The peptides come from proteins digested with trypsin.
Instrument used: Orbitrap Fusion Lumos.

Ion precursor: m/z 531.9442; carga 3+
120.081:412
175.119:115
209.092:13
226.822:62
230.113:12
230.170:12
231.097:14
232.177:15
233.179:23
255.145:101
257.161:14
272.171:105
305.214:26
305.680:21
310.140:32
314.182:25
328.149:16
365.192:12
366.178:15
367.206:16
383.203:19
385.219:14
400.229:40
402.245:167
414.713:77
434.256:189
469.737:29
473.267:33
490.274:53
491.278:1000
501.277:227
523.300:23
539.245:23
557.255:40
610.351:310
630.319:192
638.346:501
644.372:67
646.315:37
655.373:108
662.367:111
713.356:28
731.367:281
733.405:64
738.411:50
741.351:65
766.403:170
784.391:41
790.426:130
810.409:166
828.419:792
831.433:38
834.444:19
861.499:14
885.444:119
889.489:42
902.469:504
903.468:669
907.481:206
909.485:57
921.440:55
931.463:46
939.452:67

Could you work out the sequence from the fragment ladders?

The precursor is at m/z 531.9442, its charge is 3+, and its neutral mass is 1592.811 Da.

The y ions, taken from the C-terminus, build up from water plus a proton (19.018):
y1 175.119: +156.101 = R
y2 272.171: +97.052 = P
y3 400.229: +128.058 = Q
y4 501.277: +101.048 = T
y5 630.319: +129.042 = E
y6 731.367: +101.048 = T
y7 828.419: +97.052 = P
Gap between the last y ion and the whole peptide (MH+): 765.40 = a stretch of undetermined residues

b series read N-terminus first; origin at a proton (1.007):
b1 434.256: +433.249 = E with the terminal +304.21
b2 491.278: +57.022 = G
b3 638.346: +147.068 = F
b4 766.403: +128.057 = Q

Matched peptide: (+304.21)-EGFQPTETQPR. Calculated mass: 1592.812 Da.

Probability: 0.99
Matched peaks: b2 (491.278) | y7 (828.419) | b3 (638.346) | immonium F (120.081) | a3 (610.351) | y6 (731.367) | y4 (501.277) | y5 (630.319) | b1 (434.256) | b4 (766.403) | y7-H2O (810.409) | y1 (175.119) | y2 (272.171) | y2-NH3 (255.145) | y7^2 (414.713) | y8-NH3 (939.452) | a4 (738.411) | y3 (400.229) | int(PTETQ) (557.255) | b2-H2O (473.267) | int(PTE-H2O) (310.140) | y8-H2O^2 (469.737) | y6-H2O (713.356) | whole tag (305.214) | y3-NH3 (383.203) | int(PTE) (328.149) | int(TE) (231.097) | int(TQ) (230.113)